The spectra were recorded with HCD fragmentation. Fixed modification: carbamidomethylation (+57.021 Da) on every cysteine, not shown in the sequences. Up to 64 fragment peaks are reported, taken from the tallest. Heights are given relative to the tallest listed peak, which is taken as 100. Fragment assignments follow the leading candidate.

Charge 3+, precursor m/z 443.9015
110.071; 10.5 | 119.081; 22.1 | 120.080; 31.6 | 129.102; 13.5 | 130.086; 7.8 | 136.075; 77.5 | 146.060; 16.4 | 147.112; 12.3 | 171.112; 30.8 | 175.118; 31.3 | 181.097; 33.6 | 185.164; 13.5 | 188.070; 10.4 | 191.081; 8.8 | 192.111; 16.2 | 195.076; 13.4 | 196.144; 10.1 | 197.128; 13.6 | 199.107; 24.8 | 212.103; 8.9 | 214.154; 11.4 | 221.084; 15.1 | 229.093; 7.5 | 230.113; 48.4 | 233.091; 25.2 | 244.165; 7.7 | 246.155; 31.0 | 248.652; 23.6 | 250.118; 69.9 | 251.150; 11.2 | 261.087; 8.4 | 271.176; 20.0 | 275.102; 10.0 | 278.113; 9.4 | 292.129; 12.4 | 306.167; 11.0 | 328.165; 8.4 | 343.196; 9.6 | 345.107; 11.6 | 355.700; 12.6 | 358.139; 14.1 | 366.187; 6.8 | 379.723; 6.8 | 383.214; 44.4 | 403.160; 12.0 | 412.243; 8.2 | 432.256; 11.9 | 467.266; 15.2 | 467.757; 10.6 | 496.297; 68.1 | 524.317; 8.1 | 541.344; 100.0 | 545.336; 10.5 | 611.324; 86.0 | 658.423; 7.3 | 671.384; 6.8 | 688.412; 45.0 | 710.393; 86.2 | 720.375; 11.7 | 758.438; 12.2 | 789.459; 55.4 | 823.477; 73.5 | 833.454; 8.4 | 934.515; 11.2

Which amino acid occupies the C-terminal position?
Arginine (R).

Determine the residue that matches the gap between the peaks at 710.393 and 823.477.
The difference is 113.084, which corresponds to leucine or isoleucine (L/I), residue mass 113.084.

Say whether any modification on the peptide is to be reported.
No modification to report.

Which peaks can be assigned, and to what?
immonium H 110.07
immonium Y 136.08
y1 175.12
y3(2+) 192.11
internal TQ-18 212.10
internal TQ 230.11
y2 246.16
y4(2+) 248.65
a2 250.12
internal LH 251.15
b2-17 261.09
b2 278.11
y5(2+) 306.17
internal TQL 343.20
y6(2+) 355.70
y3-17 366.19
y3 383.21
y7(2+) 412.24
y8-18(2+) 467.27
y8-17(2+) 467.76
y4 496.30
y5 611.32
y6 710.39
y7 823.48
y8-17 934.52

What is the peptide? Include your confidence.
NYTQLVDLHAR, probability 0.99

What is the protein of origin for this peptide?
Phospholipid hydroperoxide glutathione peroxidase GPX4 (GPX4, P36969), residues 79 to 89.